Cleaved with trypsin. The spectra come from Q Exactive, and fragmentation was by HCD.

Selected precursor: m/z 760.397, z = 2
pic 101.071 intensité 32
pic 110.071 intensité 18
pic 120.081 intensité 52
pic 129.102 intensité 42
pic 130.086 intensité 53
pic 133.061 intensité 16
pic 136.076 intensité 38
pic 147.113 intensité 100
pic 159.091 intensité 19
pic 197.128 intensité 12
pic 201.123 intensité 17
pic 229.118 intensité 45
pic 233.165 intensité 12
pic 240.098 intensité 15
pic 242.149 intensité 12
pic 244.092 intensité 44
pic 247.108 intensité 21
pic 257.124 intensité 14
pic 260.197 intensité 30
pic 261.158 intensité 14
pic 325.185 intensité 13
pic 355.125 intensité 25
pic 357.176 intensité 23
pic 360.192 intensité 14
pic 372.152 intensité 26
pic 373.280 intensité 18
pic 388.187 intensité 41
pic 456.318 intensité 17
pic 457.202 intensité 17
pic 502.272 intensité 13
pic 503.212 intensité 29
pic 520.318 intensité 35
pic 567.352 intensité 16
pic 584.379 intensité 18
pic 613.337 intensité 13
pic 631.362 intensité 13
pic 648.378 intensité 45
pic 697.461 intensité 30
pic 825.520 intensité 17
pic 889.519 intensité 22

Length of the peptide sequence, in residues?
Residues: 12.

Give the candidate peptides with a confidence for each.
- (pyro)-QYLDQQIQM(ox)LIK (prob. 0.99)

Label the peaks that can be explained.
147.113: y1
260.197: y2
373.280: y3
520.318: y4
648.378: y5
889.519: y7
388.187: b3
503.212: b4
129.102: y1-H2O
130.086: y1-NH3
456.318: y4-CH4SO
584.379: y5-CH4SO
697.461: y6-CH4SO
825.520: y7-CH4SO
247.108: a2
360.192: a3
201.123: int LD-CO
229.118: int LD
242.149: int QI
244.092: int DQ
257.124: int QQ
357.176: int LDQ
372.152: int DQQ
502.272: int IQM(ox)L
101.071: Q immonium
136.076: Y immonium

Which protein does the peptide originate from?
Kinesin heavy chain 73, isoform E (Khc-73, A0A0B4KFR5), residues 1079 to 1090; the same sequence is also encoded elsewhere (other genes: 1).